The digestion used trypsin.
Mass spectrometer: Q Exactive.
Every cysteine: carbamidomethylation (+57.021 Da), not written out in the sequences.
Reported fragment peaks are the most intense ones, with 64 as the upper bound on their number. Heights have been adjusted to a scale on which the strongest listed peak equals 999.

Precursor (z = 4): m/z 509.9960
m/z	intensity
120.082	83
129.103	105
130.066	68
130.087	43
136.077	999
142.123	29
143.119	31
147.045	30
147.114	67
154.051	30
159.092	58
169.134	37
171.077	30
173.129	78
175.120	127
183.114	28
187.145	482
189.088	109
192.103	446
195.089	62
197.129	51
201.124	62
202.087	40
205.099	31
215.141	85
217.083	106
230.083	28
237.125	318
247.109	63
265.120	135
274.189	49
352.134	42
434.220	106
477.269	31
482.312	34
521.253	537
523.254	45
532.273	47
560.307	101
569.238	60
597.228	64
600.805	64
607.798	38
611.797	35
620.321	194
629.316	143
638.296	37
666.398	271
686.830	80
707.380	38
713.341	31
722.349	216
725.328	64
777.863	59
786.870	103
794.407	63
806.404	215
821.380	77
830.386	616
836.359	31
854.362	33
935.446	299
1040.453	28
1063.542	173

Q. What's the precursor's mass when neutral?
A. In daltons, 2035.955, from (m/z − 1.00728) × 4.

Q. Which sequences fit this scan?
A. YTISEADGHKEWVSCVR [very strong]

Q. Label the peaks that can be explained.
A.
immonium Y: 136.077
y14²⁺: 830.386
y4: 521.253
internal TI-CO: 187.145
a2: 237.125
y7: 935.446
y12²⁺: 722.349
y6: 806.404
y5: 620.321
y8: 1063.542
y10²⁺: 629.316
b2: 265.120
y1: 175.120
internal SE-CO: 189.088
internal SE: 217.083
y3: 434.220
y13²⁺: 786.870
internal TI: 215.141
y11²⁺: 686.830
internal IS-CO: 173.129
y14-H2O²⁺: 821.380
y9²⁺: 600.805
b2-H2O: 247.109
internal IS: 201.124
internal GH: 195.089
y13-H2O²⁺: 777.863
immonium W: 159.092
internal TI-H2O: 197.129
y2: 274.189
y8²⁺: 532.273
y12-H2O²⁺: 713.341
internal IS-H2O: 183.114

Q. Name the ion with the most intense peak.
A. The annotation at m/z 136.077 is immonium Y, which stands for the immonium ion of tyrosine.

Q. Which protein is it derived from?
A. Small ribosomal subunit protein RACK1y (RACK1B, Q9C4Z6), residues 140 to 156.

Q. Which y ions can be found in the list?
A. y1, y2, y3, y4, y5, y6, y7, y8, y9, y10, y11, y12, y13 and y14.

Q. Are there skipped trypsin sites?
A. Yes, 1: after K10.